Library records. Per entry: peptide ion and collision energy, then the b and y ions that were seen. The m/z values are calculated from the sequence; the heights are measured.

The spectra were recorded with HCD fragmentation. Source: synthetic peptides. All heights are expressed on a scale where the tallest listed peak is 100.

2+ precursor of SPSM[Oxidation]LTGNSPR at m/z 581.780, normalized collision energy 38
175.12 [7] <y1>
185.09 [39] <b2>
272.12 [17] <b3>
272.17 [15] <y2>
359.20 [8] <y3>
419.16 [11] <b4>
446.22 [1] <y8^2>
473.25 [7] <y4>
530.27 [52] <y5>
532.24 [2] <b5>
538.26 [11] <y10^2>
631.32 [100] <y6>
744.40 [76] <y7>
891.44 [12] <y8>
978.47 [21] <y9>

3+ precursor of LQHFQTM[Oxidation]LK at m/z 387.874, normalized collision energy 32
147.11 [100] <y1>
190.11 [3] <b3^2>
242.15 [7] <b2>
260.20 [68] <y2>
263.64 [4] <b4^2>
327.67 [2] <b5^2>
379.21 [57] <b3>
392.21 [1] <y6^2>
407.23 [34] <y3>
460.74 [47] <y7^2>
508.28 [74] <y4>
524.77 [2] <y8^2>
526.28 [8] <b4>
636.34 [31] <y5>
654.34 [3] <b5>
783.41 [63] <y6>
902.42 [3] <b7>
920.47 [2] <y7>

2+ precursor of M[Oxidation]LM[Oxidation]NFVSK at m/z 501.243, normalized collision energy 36
147.11 [43] <y1>
234.14 [100] <y2>
261.13 [20] <b2>
333.21 [28] <y3>
371.18 [5] <y6^2>
408.16 [7] <b3>
427.73 [9] <y7^2>
480.28 [13] <y4>
522.21 [9] <b4>
594.32 [30] <y5>
669.27 [9] <b5>
741.36 [33] <y6>
854.44 [6] <y7>

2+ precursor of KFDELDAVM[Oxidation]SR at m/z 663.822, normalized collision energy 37
175.12 [60] <y1>
262.15 [50] <y2>
276.17 [55] <b2>
391.20 [45] <b3>
409.19 [20] <y3>
508.25 [20] <y4>
520.24 [15] <b4>
579.29 [100] <y5>
633.32 [15] <b5>
694.32 [90] <y6>
748.35 [20] <b6>
807.40 [60] <y7>
819.39 [20] <b7>
918.46 [25] <b8>
936.45 [45] <y8>
1051.47 [85] <y9>
1198.54 [60] <y10>

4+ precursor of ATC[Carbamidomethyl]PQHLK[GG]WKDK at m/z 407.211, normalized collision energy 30
147.11 [23] <y1>
173.09 [17] <b2>
262.14 [23] <y2>
390.23 [11] <y3>
409.73 [2] <y5^2>
431.91 [29] <y9^3>
466.27 [9] <y6^2>
485.25 [16] <y10^3>
534.80 [30] <y7^2>
576.31 [24] <y4>
598.83 [9] <y8^2>
647.36 [100] <y9^2>
727.37 [6] <y10^2>
818.45 [17] <y5>
931.54 [11] <y6>
1068.59 [14] <y7>

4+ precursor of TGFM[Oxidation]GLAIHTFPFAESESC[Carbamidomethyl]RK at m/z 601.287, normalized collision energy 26
147.11 [11] <y1>
159.08 [33] <b2>
306.14 [22] <b3>
383.68 [22] <y6^2>
448.20 [11] <y7^2>
453.18 [17] <b4>
472.74 [11] <b9^2>
532.58 [17] <y13^3>
550.28 [17] <y4>
593.95 [22] <y15^3>
596.79 [100] <b11^2>
605.78 [61] <y10^2>
631.65 [11] <y16^3>
645.32 [11] <b12^2>
650.66 [100] <y17^3>
679.32 [39] <y5>
694.32 [17] <b7>
699.67 [100] <y18^3>
729.84 [39] <y12^2>
748.69 [56] <y19^3>
766.35 [28] <y6>
767.70 [56] <y20^3>
798.37 [28] <y13^2>
890.43 [17] <y15^2>
895.39 [11] <y7>
966.43 [11] <y8>
975.48 [11] <y17^2>

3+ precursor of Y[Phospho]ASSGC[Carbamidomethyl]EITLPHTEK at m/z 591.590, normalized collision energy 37
147.11 [10] <y1>
276.16 [2] <y2>
306.16 [6] <y5^2>
315.07 [19] <b2>
377.20 [23] <y3>
402.11 [10] <b3>
514.26 [17] <y4>
611.31 [100] <y5>
614.31 [2] <y10^2>
642.82 [2] <y11^2>
724.40 [16] <y6>
825.45 [42] <y7>
835.23 [2] <b7>
938.53 [19] <y8>
1067.57 [11] <y9>
1284.63 [2] <y11>

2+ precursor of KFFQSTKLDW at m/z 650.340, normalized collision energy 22
548.30 [100] <b9^2>
1024.51 [25] <y8>
1171.58 [25] <y9>

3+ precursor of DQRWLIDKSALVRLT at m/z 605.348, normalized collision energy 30
120.07 [3] <y1>
233.15 [1] <y2>
244.09 [3] <b2>
293.64 [3] <b4^2>
301.21 [2] <y5^2>
350.18 [4] <b5^2>
380.24 [1] <y7^2>
389.25 [7] <y3>
400.19 [7] <b3>
406.72 [2] <b6^2>
444.29 [27] <y8^2>
464.24 [2] <b7^2>
488.32 [28] <y4>
501.80 [10] <y9^2>
558.34 [5] <y10^2>
571.80 [25] <b9^2>
586.27 [10] <b4>
601.40 [43] <y5>
607.32 [9] <b10^2>
614.88 [1] <y11^2>
663.86 [2] <b11^2>
672.44 [50] <y6>
699.36 [39] <b5>
707.92 [2] <y12^2>
713.40 [1] <b12^2>
759.47 [100] <y7>
785.98 [2] <y13^2>
791.45 [2] <b13^2>
812.44 [52] <b6>
887.57 [8] <y8>
927.47 [42] <b7>
1002.59 [14] <y9>
1055.56 [8] <b8>
1115.68 [2] <y10>

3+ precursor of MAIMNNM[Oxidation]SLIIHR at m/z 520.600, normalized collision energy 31
175.12 [61] <y1>
203.08 [92] <b2>
269.68 [5] <y4^2>
312.18 [72] <y2>
316.17 [24] <b3>
425.26 [96] <y3>
443.25 [10] <y7^2>
500.27 [18] <y8^2>
538.35 [100] <y4>
557.30 [46] <y9^2>
561.25 [5] <b5>
622.82 [69] <y10^2>
651.43 [37] <y5>
675.30 [7] <b6>
679.36 [46] <y11^2>
714.88 [27] <y12^2>
738.46 [72] <y6>
885.50 [13] <y7>
999.54 [18] <y8>
1113.58 [21] <y9>
1244.62 [6] <y10>

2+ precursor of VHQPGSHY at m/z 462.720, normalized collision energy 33
182.08 [5] <y1>
237.13 [100] <b2>
319.14 [28] <y2>
365.19 [44] <b3>
406.17 [9] <y3>
413.19 [31] <y7^2>
463.19 [17] <y4>
560.25 [77] <y5>
688.30 [7] <y6>

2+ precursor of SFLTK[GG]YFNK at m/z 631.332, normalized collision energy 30
147.11 [13] <y1>
235.11 [87] <b2>
261.16 [25] <y2>
348.19 [16] <b3>
407.22 [2] <y5^2>
408.22 [21] <y3>
449.24 [8] <b4>
457.74 [11] <y6^2>
514.28 [24] <y7^2>
571.29 [41] <y4>
587.82 [6] <y8^2>
691.38 [4] <b5>
813.43 [39] <y5>
854.44 [3] <b6>
914.47 [100] <y6>
1001.51 [1] <b7>
1027.56 [73] <y7>

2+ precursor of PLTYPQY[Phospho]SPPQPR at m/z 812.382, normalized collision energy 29
211.14 [14] <b2>
272.17 [8] <y2>
312.19 [26] <b3>
475.26 [11] <b4>
497.28 [2] <y4>
575.26 [58] <y9^2>
594.34 [18] <y5>
656.79 [15] <y10^2>
681.37 [8] <y6>
924.40 [5] <y7>
943.40 [1] <b7>
1030.43 [3] <b8>
1052.46 [2] <y8>
1149.51 [100] <y9>
1312.57 [14] <y10>
1413.62 [10] <y11>

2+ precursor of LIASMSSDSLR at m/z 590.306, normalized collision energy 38
175.12 [24] <y1>
227.18 [35] <b2>
288.20 [4] <y2>
298.21 [5] <b3>
375.24 [34] <y3>
490.26 [4] <y4>
577.29 [10] <y5>
664.33 [30] <y6>
795.37 [16] <y7>
882.40 [38] <y8>
953.44 [100] <y9>
1066.52 [5] <y10>